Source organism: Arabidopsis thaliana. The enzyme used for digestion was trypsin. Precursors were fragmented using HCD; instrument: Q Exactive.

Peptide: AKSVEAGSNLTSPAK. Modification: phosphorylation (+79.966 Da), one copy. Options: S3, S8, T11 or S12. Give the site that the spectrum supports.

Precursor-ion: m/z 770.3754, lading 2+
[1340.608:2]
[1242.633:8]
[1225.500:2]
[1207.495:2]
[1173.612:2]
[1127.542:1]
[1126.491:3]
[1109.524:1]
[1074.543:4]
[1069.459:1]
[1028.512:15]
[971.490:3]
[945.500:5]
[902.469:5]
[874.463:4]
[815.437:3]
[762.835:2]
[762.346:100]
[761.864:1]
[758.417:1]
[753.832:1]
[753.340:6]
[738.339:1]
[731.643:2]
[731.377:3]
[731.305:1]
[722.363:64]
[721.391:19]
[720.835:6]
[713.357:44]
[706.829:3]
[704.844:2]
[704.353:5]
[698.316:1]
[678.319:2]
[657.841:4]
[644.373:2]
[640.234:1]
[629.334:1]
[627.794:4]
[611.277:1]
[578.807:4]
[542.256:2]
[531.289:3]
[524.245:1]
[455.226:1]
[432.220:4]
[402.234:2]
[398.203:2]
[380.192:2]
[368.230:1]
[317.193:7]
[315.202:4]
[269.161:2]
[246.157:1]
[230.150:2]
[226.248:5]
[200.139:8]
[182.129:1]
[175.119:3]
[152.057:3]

The site is S3: AKS[Phospho]VEAGSNLTSPAK. A fit to y9 at 874.463, y10 at 945.500 and y11 at 1074.543 is obtained with S3 and not with S8. For y9 at 874.463, y10 at 945.500 and y11 at 1074.543, S3 gives a match and placement on T11 gives none. y9 at 874.463, y10 at 945.500 and y11 at 1074.543 can be explained by S3 but not by S12.

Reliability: confident
Peak annotations: 721.391 = parent-98^2, 200.139 = b2, 1242.633 = y13-98, 945.500 = y10, 1074.543 = y11, 315.202 = y3, 874.463 = y9, 402.234 = y4, 1173.612 = y12, 1340.608 = y13, 269.161 = b3-98, 182.129 = b2-18, 368.230 = b4-98, 761.864 = parent-17^2